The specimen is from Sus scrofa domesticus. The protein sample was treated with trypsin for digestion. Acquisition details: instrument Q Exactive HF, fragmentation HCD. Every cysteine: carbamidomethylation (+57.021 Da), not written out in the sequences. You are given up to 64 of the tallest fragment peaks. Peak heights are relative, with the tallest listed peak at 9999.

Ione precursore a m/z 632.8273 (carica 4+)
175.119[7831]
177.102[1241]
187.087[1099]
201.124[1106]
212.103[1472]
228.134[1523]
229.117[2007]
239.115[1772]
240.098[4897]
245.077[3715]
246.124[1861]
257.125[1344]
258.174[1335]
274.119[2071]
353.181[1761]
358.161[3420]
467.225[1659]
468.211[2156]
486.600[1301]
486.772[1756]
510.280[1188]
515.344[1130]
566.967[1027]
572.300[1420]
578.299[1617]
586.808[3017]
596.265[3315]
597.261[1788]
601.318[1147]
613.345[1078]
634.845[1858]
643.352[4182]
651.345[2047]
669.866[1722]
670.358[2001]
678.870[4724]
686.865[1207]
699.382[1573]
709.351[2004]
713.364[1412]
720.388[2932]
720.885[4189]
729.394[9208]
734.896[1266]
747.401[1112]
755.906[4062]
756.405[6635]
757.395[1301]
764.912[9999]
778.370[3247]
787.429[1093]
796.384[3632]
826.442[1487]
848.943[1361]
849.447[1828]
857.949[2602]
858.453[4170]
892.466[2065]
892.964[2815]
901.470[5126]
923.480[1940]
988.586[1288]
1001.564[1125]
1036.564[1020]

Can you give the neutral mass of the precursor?
Applying (m/z − 1.00728) × 4 yields 2527.280 Da.

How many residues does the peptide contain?
It contains 22 residues.

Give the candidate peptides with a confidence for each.
QQLDELSWATALAEGERDALRR (0.99)

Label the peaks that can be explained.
{"y1+": 175.119, "y4+": 515.344, "y4++": 258.174, "y8++": 486.772, "y10++": 586.808, "y11++": 643.352, "y12++": 678.870, "y13++": 729.394, "y13+++": 486.600, "y14++": 764.912, "y14+++": 510.280, "y15++": 857.949, "y15+++": 572.300, "y16++": 901.470, "y16+++": 601.318, "b2+": 257.125, "y5-NH3+": 613.345, "y10-NH3++": 578.299, "y11-NH3++": 634.845, "y12-H2O++": 669.866, "y12-NH3++": 670.358, "y13-H2O++": 720.388, "y13-NH3++": 720.885, "y14-H2O++": 755.906, "y14-NH3++": 756.405, "y15-H2O++": 848.943, "y15-NH3++": 849.447, "y16-H2O++": 892.466, "y16-NH3++": 892.964, "b2-H2O+": 239.115, "b2-NH3+": 240.098, "b3-NH3+": 353.181, "b4-H2O+": 467.225, "b4-NH3+": 468.211, "b5-H2O+": 596.265, "b5-NH3+": 597.261, "b6-H2O+": 709.351, "b7-H2O+": 796.384, "LS internal": 201.124, "LD internal": 229.117, "DE internal": 245.077, "SW-CO internal": 246.124, "SW internal": 274.119, "LDE internal": 358.161, "y15++ iso1": 858.453}

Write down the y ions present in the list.
y1, y4, y8, y10, y11, y12, y13, y14, y15 and y16.

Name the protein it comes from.
IF rod domain-containing protein (A0A8D1IC22), residues 69 to 90 (shared; other genes: 9).

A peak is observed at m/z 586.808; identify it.
mz=586.808; ion=y10++; description=the last 10 residues (AEGERDALRR), charge 2+

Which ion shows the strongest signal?
The identity of the m/z 764.912 peak is y14++: the last 14 residues (ATALAEGERDALRR), charge 2+.